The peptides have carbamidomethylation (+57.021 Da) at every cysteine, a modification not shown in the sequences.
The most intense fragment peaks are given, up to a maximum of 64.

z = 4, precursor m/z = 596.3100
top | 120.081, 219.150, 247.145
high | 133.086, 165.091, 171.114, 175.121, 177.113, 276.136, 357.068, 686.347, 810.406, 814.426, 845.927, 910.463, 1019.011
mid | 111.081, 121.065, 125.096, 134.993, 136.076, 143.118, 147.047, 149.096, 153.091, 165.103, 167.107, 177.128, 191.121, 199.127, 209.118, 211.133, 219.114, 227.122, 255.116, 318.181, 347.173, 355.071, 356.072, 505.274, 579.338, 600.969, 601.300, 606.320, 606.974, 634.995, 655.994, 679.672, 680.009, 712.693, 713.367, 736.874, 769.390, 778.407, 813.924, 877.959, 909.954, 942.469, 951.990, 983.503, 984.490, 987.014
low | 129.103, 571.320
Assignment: VFVAFQAFLRGMVM(+15.99)YTSKDR (likely, 70%); or VFVAFQAFLRGM(+15.99)VMYTSKDR (unlikely, 30%)
Measured neutral mass: 2381.211 Da
Explained peaks for the leading candidate: y1 175.121 | y4 505.274 | y5 606.320 | y6 769.390 | y12^2 736.874 | y13^2 810.406 | y14^2 845.927 | y15^2 909.954 | y15^3 606.974 | y16^2 983.503 | y16^3 655.994 | y17^2 1019.011 | y17^3 679.672 | y18^3 712.693 | b2 247.145 | y13-CH4SO^2 778.407 | y14-CH4SO^2 813.924 | y15-CH4SO^2 877.959 | y17-CH4SO^2 987.014 | a2 219.150 | internal VA-CO 143.118 | internal VA 171.114 | internal AF 219.114 | internal FQ 276.136 | internal FVA 318.181 | internal AFQ 347.173 | immonium F 120.081 | immonium Y 136.076 | y17^3 13C 680.009 | y14-CH4SO^2 13C 814.426 | y15^2 13C 910.463

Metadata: The biological material was derived from Homo sapiens. Digestion enzyme: trypsin. Fragmentation mode: HCD.